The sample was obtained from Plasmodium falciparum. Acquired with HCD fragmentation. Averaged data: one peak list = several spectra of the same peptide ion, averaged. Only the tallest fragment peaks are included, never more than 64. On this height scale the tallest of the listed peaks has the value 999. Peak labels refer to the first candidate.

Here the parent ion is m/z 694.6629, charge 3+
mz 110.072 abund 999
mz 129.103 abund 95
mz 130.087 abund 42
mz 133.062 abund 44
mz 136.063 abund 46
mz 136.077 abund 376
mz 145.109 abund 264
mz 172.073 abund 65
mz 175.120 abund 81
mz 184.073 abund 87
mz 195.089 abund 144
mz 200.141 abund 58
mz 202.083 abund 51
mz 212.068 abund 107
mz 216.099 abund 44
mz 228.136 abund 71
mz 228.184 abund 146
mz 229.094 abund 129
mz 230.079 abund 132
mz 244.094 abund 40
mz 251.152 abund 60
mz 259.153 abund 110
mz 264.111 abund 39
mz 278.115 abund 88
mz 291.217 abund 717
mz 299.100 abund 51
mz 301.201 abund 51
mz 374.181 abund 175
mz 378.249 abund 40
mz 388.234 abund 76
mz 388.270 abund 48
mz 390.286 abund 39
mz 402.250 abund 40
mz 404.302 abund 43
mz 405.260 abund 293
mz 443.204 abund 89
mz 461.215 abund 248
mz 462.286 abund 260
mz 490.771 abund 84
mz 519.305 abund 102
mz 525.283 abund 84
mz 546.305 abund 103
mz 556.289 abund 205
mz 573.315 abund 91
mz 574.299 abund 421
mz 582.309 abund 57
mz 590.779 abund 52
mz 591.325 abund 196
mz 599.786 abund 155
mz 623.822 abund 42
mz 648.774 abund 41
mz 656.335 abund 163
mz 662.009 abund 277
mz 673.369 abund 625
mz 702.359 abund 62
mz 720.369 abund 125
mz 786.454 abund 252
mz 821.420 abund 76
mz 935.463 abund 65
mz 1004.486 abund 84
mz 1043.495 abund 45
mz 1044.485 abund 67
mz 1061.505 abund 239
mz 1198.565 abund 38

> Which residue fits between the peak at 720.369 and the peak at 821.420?
With a residue mass of 101.048, threonine (T) matches the gap of 101.051.

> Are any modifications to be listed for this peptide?
Yes. Modification list: an iTRAQ 4-plex tag on the N-terminus, phosphorylation on S9 and an iTRAQ 4-plex tag on K16.

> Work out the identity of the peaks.
110.072 = imm. H; 145.109 = cleaved tag; 172.073 = internal GN; 195.089 = internal HG; 216.099 = internal NT; 251.152 = internal LH; 259.153 = b1; 291.217 = y1; 374.181 = b2; 388.234 = y2-NH3; 405.260 = y2; 443.204 = b3-H2O; 461.215 = b3; 462.286 = y3; 490.771 = b8²⁺; 525.283 = b9-H3PO4²⁺; 546.305 = a4; 556.289 = b4-H2O; 573.315 = y4-H2O; 574.299 = b4; 582.309 = b10-H3PO4²⁺; 591.325 = y4; 599.786 = y10-H3PO4²⁺; 648.774 = y10²⁺; 656.335 = b5-NH3; 662.009 = precursor-H3PO4³⁺; 673.369 = b5; 702.359 = y5-H2O; 720.369 = y5; 786.454 = b6; 821.420 = y6; 935.463 = y7; 1004.486 = y8-H3PO4; 1061.505 = y9-H3PO4; 1198.565 = y10-H3PO4

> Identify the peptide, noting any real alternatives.
(+144.10)-NDSIVLHGS(+79.97)NTEEGNK(+144.10) (firm, 99%)

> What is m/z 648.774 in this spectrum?
m/z 648.774 is y10²⁺: the last 10 residues (HGSNTEEGNK), charge 2+.

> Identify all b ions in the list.
b1, b2, b3, b4, b5, b6 and b8.

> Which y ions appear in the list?
y1, y2, y3, y4, y5, y6, y7 and y10.